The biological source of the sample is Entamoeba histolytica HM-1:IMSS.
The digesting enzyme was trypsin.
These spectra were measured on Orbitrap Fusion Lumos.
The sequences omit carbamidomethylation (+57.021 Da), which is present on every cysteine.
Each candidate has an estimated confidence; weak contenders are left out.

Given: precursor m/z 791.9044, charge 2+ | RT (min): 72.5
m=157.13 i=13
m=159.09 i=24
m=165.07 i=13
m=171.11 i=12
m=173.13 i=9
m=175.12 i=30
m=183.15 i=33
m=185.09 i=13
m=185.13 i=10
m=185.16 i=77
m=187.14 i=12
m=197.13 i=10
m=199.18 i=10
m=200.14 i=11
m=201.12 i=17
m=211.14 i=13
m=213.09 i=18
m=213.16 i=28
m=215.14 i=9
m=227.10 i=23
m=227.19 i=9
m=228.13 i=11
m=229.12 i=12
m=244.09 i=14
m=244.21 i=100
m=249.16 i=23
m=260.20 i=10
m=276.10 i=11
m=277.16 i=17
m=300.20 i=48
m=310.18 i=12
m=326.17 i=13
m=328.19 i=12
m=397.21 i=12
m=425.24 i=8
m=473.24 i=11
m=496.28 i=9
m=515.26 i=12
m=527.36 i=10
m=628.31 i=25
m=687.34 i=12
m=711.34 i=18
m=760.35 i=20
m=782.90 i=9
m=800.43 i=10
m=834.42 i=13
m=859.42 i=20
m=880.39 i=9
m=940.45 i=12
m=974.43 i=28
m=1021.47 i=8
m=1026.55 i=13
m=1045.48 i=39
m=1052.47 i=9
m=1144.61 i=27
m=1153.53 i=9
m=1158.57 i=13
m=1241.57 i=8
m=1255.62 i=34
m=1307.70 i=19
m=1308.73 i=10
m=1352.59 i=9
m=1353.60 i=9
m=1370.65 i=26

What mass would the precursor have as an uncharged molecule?
(m/z − 1.00728) × 2 = 1581.794 Da.

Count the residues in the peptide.
Residue count: 14.

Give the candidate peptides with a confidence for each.
VIDPLADVSAEYYK - 99%

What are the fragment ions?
{"185.16": "a2", "213.16": "b2", "310.18": "y2", "326.17": "int IDP", "328.19": "b3", "397.21": "int DPLA", "425.24": "b4", "473.24": "y3", "496.28": "int PLADV", "628.31": "y11++", "760.35": "y6", "782.90": "parent-H2O++", "859.42": "y7", "1045.48": "y9", "1158.57": "y10", "1255.62": "y11", "1370.65": "y12"}

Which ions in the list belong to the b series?
b2, b3 and b4.

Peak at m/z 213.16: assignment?
At m/z 213.16 the ion is b2, which denotes the first 2 residues (VI), charge 1+.

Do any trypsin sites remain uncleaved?
No, none.